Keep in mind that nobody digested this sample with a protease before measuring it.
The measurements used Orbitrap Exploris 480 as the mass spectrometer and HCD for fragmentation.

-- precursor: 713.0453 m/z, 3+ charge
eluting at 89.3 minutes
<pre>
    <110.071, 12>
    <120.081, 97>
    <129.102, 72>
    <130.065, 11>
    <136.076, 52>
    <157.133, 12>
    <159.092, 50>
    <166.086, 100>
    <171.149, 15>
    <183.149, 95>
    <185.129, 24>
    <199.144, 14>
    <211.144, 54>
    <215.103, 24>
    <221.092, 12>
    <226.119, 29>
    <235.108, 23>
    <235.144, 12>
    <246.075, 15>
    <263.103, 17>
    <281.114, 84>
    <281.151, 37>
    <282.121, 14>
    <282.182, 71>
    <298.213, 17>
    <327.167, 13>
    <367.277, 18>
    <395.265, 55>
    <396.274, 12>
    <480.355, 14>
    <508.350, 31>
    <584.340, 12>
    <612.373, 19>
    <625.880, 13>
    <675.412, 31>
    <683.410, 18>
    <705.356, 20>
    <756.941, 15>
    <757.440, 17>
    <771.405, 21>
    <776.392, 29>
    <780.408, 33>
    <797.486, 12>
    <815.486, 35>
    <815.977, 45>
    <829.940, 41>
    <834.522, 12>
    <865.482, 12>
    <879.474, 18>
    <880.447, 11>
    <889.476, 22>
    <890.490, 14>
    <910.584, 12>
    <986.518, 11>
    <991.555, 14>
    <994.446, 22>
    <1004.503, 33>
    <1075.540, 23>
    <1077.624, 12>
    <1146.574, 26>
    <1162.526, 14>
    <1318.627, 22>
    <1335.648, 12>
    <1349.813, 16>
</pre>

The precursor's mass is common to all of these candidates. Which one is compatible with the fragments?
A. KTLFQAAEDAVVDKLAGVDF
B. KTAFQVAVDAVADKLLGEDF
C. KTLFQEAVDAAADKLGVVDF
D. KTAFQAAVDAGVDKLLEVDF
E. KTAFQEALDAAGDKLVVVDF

Option E: KTAFQEALDAAGDKLVVVDF. Matched fragment ions of the b and y series: 7 for A, 3 for B, 5 for C, 4 for D and 13 for E.

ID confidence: 99%
Fragment assignments: 166.086 y1 | 120.081 imm(F) | 281.114 y2 | 829.940 b16^2 | 780.408 b15^2 | 1004.503 b9 | 776.392 b7 | 1146.574 b11 | 1075.540 b10 | 889.476 b8 | 1318.627 b13 | 771.405 b15-18^2 | 705.356 b6 | 879.474 b17^2 | 263.103 y2-18 | 298.213 internal VVV | 986.518 b19^2